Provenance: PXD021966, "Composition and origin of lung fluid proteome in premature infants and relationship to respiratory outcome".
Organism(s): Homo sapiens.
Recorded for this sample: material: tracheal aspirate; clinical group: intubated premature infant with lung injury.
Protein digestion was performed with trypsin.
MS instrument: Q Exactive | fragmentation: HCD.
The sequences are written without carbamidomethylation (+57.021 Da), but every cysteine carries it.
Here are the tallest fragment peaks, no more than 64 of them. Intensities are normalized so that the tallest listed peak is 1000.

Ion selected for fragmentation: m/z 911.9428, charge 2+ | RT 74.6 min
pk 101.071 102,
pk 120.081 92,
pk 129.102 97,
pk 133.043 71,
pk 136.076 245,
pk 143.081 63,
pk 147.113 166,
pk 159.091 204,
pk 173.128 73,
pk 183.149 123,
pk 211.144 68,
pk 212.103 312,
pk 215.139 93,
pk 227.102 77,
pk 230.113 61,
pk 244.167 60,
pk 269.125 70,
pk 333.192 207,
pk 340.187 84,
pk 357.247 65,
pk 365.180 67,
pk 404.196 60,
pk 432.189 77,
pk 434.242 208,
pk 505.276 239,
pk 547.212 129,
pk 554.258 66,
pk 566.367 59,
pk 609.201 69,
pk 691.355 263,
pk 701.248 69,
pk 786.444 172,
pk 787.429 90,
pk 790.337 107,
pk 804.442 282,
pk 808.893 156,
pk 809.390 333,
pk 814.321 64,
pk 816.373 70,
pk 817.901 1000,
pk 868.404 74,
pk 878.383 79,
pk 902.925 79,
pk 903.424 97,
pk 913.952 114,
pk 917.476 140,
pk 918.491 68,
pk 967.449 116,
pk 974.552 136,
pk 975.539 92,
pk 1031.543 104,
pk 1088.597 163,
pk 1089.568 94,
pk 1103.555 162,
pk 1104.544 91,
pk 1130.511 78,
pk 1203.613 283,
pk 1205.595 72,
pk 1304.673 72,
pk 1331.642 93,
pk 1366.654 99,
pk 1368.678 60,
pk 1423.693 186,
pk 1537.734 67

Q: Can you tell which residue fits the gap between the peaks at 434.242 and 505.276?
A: Subtraction gives 71.034, which matches the residue mass of alanine (A) (71.037).

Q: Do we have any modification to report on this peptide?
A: Negative.

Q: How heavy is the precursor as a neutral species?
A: The m/z less the proton mass (1.00728), all multiplied by 2, is 1821.871 Da.

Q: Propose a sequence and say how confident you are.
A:
1) STPNGYDNGIIWATWK, 99%

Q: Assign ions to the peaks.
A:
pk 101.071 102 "none",
pk 120.081 92 "none",
pk 129.102 97 "y1-H2O",
pk 133.043 71 "none",
pk 136.076 245 "Imm-Y",
pk 143.081 63 "none",
pk 147.113 166 "y1",
pk 159.091 204 "Imm-W",
pk 173.128 73 "none",
pk 183.149 123 "none",
pk 211.144 68 "none",
pk 212.103 312 "internal PN",
pk 215.139 93 "none",
pk 227.102 77 "none",
pk 230.113 61 "none",
pk 244.167 60 "none",
pk 269.125 70 "internal PNG",
pk 333.192 207 "y2",
pk 340.187 84 "none",
pk 357.247 65 "none",
pk 365.180 67 "none",
pk 404.196 60 "none",
pk 432.189 77 "internal PNGY",
pk 434.242 208 "y3",
pk 505.276 239 "y4",
pk 547.212 129 "internal PNGYD",
pk 554.258 66 "none",
pk 566.367 59 "none",
pk 609.201 69 "none",
pk 691.355 263 "y5",
pk 701.248 69 "none",
pk 786.444 172 "none",
pk 787.429 90 "none",
pk 790.337 107 "none",
pk 804.442 282 "y6",
pk 808.893 156 "y14-H2O 2+",
pk 809.390 333 "y14-NH3 2+",
pk 814.321 64 "none",
pk 816.373 70 "none",
pk 817.901 1000 "y14 2+",
pk 868.404 74 "none",
pk 878.383 79 "none",
pk 902.925 79 "precursor-H2O 2+",
pk 903.424 97 "precursor-NH3 2+",
pk 913.952 114 "none",
pk 917.476 140 "none",
pk 918.491 68 "none",
pk 967.449 116 "none",
pk 974.552 136 "y8",
pk 975.539 92 "none",
pk 1031.543 104 "none",
pk 1088.597 163 "y9",
pk 1089.568 94 "none",
pk 1103.555 162 "none",
pk 1104.544 91 "none",
pk 1130.511 78 "none",
pk 1203.613 283 "y10",
pk 1205.595 72 "none",
pk 1304.673 72 "none",
pk 1331.642 93 "none",
pk 1366.654 99 "none",
pk 1368.678 60 "none",
pk 1423.693 186 "y12",
pk 1537.734 67 "y13"